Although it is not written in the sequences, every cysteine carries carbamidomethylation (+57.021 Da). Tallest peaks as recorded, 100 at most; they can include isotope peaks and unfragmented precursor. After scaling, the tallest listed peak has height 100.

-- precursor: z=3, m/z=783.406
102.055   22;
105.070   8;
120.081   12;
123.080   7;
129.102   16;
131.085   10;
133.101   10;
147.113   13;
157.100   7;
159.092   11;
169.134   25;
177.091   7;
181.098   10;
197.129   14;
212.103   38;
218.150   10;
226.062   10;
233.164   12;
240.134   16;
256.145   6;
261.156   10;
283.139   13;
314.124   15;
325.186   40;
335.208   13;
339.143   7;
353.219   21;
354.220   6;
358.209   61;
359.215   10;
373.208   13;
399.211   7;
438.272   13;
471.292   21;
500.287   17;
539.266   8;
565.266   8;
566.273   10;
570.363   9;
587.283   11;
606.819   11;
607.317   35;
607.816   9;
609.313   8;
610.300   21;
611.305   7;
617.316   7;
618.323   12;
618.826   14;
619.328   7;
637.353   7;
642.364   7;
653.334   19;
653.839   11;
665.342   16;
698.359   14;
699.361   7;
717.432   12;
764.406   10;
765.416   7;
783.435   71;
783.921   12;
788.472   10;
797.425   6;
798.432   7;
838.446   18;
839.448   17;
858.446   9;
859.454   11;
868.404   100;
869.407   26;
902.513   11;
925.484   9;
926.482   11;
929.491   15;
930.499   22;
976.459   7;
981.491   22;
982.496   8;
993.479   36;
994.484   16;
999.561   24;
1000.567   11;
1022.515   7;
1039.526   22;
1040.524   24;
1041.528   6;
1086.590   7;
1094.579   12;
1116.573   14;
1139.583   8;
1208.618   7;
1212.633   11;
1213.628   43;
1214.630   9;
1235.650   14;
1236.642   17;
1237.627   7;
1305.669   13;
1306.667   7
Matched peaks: 102.055 (immonium E), 120.081 (immonium F), 129.102 (y(1)-H2O), 147.113 (y(1)), 159.092 (immonium W), 212.103 (int(PGG)), 261.156 (y(3)), 283.139 (int(PNA)), 325.186 (int(LPGG)), 358.209 (y(4)), 359.215 (y(4) isotope), 471.292 (y(5)), 500.287 (y(10)++), 566.273 (b(4)), 570.363 (y(6)), 587.283 (b(10)-H2O++), 642.364 (int(PNAFVL)), 665.342 (b(5)), 717.432 (y(7)), 764.406 (b(6)), 765.416 (b(6) isotope), 788.472 (y(8)), 902.513 (y(9)), 976.459 (b(8)-NH3), 993.479 (b(8)), 994.484 (b(8) isotope), 999.561 (y(10)), 1000.567 (y(10) isotope), 1086.590 (y(11))
Possible peptides:
  WEIHVVNDPTASPNAFVLPGGK [0.99]
Elemental formula: C108H162N28O31
Bonds covered: 14 of 21
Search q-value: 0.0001
Source protein: Mitochondrial metalloendopeptidase OMA1 (OMA1, P36163)
Species: Saccharomyces cerevisiae
Stretches of unproven order: W1-H4, N7-D8, P9-A11
Further peaks fit a co-eluting peptide: LFPNLLPSTYESGK [z=2] - 868.404 (y(8)), 981.491 (y(9)), 1094.579 (y(10)), 1208.618 (y(11)), 1305.669 (y(12))

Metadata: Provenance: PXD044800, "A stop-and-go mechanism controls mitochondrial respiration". The biological material was derived from Saccharomyces cerevisiae. Experimental condition: material: mitochondria. Digested with trypsin. Which instrument? Orbitrap Exploris 480.